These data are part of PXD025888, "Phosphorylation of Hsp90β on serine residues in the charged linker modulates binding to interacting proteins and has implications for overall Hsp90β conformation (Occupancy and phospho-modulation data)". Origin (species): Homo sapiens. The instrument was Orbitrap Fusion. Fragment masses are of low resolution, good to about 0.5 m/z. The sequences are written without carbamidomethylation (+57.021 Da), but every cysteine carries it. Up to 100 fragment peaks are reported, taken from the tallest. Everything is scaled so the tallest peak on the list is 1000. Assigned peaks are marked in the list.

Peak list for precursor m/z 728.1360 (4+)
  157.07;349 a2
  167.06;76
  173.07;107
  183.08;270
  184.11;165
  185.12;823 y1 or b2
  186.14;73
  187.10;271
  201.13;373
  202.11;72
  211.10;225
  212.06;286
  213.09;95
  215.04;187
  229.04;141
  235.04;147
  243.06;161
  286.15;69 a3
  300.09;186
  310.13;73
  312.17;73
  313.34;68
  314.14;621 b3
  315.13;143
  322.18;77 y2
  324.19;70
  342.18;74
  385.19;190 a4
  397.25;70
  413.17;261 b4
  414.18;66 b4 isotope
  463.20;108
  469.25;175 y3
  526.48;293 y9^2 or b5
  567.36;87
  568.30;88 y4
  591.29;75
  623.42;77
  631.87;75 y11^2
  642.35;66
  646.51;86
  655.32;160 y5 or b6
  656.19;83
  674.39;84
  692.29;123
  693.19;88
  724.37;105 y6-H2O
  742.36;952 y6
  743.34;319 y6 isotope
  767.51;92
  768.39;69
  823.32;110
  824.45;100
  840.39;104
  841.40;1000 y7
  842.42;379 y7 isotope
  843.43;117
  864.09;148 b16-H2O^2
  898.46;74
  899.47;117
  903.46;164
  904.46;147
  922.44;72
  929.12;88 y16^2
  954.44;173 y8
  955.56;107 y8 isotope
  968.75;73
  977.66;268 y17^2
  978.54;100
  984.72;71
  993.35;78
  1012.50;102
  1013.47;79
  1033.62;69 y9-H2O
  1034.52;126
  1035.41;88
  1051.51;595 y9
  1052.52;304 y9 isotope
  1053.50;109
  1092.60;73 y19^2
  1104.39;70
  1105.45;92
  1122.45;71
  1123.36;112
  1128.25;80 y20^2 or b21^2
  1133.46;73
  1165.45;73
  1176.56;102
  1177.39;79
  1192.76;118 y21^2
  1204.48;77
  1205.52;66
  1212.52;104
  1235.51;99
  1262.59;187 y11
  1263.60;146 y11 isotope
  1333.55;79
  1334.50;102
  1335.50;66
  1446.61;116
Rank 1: LAEVLEAVMPHLDQTPNPLVSSVFHR[Label:13C(6)15N(4)] [0.99]
Mass error: +0.1 ppm
Bonds covered: 14 of 25
Source protein: Ubiquitin conjugation factor E4 A (UBE4A, Q14139)
Location: 680-705
Observed mass: 2908.515 Da
Order taken from the database: L1-E3, E6-A7, V8-M9, H11-T15, P16-N17, H25-R26